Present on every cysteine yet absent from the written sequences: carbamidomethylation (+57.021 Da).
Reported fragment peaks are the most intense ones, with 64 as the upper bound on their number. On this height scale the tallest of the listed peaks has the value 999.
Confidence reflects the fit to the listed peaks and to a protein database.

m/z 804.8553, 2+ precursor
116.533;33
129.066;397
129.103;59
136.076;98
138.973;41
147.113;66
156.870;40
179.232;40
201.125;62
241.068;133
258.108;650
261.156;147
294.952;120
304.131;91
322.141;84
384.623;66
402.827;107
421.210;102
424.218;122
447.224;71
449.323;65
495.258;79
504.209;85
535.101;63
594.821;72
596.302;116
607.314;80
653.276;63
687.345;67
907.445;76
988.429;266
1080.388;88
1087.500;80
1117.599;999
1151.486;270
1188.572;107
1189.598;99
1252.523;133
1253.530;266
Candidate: GAEVTYM[+15.9949]NMTAYNK
Confidence in the match: 0.55
Not ruled out: GAEVTYMNM[+15.9949]TAYNK (0.45)
From protein: Inactive phospholipase D5 (PLD5, Q8N7P1); Measured neutral mass: 1607.696 Da
Interpreted peaks (first sequence): b2 at 129.066, y1-H2O at 129.103, immonium Y at 136.076, y1 at 147.113, int VT at 201.125, b3 at 258.108, y2 at 261.156, int MTA at 304.131, y3 at 424.218, y4 at 495.258, y5 at 596.302, y8 at 988.429, y9 at 1151.486, y10 at 1252.523

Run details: organism=Homo sapiens. Enzyme used for proteolysis: trypsin. Note that fragmentation was by HCD.